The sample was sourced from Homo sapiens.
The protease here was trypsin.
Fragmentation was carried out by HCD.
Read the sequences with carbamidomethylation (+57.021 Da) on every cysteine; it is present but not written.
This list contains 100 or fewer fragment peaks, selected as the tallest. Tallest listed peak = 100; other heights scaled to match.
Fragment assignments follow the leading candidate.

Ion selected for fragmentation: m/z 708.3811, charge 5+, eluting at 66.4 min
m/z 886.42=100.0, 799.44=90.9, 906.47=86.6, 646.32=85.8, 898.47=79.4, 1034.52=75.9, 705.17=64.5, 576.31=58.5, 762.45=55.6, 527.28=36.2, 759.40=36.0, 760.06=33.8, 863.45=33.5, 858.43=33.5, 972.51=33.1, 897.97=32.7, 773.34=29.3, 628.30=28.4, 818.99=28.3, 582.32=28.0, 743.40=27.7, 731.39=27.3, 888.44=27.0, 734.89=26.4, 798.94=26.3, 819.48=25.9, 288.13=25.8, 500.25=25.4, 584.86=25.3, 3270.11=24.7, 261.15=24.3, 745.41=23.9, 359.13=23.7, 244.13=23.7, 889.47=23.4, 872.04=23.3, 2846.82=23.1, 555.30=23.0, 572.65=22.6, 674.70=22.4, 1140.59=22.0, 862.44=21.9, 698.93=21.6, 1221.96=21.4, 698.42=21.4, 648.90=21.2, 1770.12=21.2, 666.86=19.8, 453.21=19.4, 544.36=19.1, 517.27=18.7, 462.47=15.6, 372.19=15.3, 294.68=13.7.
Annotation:
- 261.15: y2 +NK
- 517.27: y4 +QQ
- 646.32: y5 +E
- 759.40: y6 +L
- 906.47: y7 +F
- 1034.52: y8 +Q
- 745.41: y12++
- 862.44: y14++ +SF
- 897.97: y15++ +A
- 773.34: b6
- 886.42: b7 +I
- 734.89: b12++
- 798.94: b13++ +K
- 244.13: y2-NH3
- 372.19: y3-NH3
- 500.25: y4-NH3
- 628.30: y5-H2O
- 888.44: y7-H2O
- 889.47: y15-NH3++
- 1140.59: y19-H2O++
- 555.30: b9-H2O++
- 858.43: a7
Putative IDs:
#1 TEEREQIKLLNNKFASFIDKVQFLEQQNK: fairly confident
Mods: none
Intensity explained: 45%
Order not shown by the fragments: T1-Q6, K8-N12, S16-F17, I18-V21, N28-K29